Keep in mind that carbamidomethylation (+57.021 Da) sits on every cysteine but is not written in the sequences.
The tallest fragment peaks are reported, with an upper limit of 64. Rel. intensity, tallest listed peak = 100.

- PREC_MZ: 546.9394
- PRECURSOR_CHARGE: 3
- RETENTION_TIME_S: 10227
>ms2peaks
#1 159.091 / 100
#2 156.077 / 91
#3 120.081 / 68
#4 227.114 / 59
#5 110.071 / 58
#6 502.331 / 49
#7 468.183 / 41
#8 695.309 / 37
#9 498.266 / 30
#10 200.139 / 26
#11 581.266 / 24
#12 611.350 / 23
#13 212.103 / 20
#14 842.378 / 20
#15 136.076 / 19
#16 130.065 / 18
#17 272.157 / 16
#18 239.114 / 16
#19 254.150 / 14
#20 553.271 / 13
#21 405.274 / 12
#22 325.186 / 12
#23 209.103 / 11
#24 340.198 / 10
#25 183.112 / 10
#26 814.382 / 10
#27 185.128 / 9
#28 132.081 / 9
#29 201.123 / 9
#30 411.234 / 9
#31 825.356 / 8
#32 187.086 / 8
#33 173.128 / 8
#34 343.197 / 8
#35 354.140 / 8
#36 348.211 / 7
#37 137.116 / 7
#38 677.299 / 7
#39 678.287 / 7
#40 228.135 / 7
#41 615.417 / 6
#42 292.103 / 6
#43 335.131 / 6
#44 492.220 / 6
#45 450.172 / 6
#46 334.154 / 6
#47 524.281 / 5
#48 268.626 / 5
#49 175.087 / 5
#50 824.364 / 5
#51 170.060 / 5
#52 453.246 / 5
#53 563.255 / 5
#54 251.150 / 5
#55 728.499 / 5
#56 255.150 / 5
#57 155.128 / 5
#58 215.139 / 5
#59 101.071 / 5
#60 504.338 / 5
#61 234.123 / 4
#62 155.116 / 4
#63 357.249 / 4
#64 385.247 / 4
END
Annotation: 156.077 (y(1)); 227.114 (y(2)); 340.198 (y(3)); 411.234 (y(4)); 498.266 (y(5)); 611.350 (y(6)); 239.114 (b(2)); 354.140 (b(3)); 468.183 (b(4)); 581.266 (b(5)); 695.309 (b(6)); 842.378 (b(7)); 209.103 (y(2)-H2O); 450.172 (b(4)-H2O); 563.255 (b(5)-H2O); 677.299 (b(6)-H2O); 678.287 (b(6)-NH3); 824.364 (b(7)-H2O); 825.356 (b(7)-NH3); 553.271 (a(5)); 814.382 (a(7)); 173.128 (internal LS-CO); 183.112 (internal LS-H2O); 185.128 (internal AI); 200.139 (internal NI-CO); 201.123 (internal LS); 228.135 (internal NI); 334.154 (internal FW); 343.197 (internal SAIA); 110.071 (H immonium); 120.081 (F immonium); 159.091 (W immonium)
Assignment: HTDNINFWLSAIAH
Estimated probability: 0.99
Competing matches: none
Modified residues: none
Chemical formula: C75H107N21O21
Mass error: +0.8 ppm
Intensity explained: 72%
Cleavages seen: 12 of 13
Source protein: Ras GTPase-activating-like protein IQGAP3 (IQGAP3, Q86VI3)

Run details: organism=Homo sapiens. MS2 fragmentation method: HCD.